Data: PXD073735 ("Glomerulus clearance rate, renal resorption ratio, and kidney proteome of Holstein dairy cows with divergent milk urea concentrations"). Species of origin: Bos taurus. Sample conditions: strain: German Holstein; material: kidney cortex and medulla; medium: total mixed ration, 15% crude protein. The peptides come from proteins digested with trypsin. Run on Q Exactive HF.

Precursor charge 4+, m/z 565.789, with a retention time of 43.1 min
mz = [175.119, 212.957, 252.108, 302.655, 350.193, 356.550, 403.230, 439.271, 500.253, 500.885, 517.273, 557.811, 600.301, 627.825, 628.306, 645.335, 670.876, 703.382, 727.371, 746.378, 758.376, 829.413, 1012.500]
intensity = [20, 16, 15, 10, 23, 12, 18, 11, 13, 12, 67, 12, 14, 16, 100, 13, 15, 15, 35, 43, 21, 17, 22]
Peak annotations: 175.12 y1 +R | 403.23 y3 +VE | 517.27 y4 +N | 645.34 y5 +Q | 746.38 y6 +T | 628.31 b5 | 727.37 b6 +V | 1012.50 b9 +EGV | 627.83 b11++ +KN | 829.41 y7-CH4SO | 758.38 y13-H2O++
Peptide: NLRDEVEGVKNIM(ox)TQNVER (prob. 99%)
Formula: C92H158N30O34S
Calculated mass: 2259.1277 Da
Matched intensity: 69%
Bonds covered: 9 of 18
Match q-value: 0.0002
Protein: Vesicle-associated membrane protein 8 (VAMP8, Q3T0Y8)
Measured neutral mass: 2259.127 Da
Residues whose order the peaks leave open: N1-E5, E7-V9, K10-N11, I12-M13, V17-E18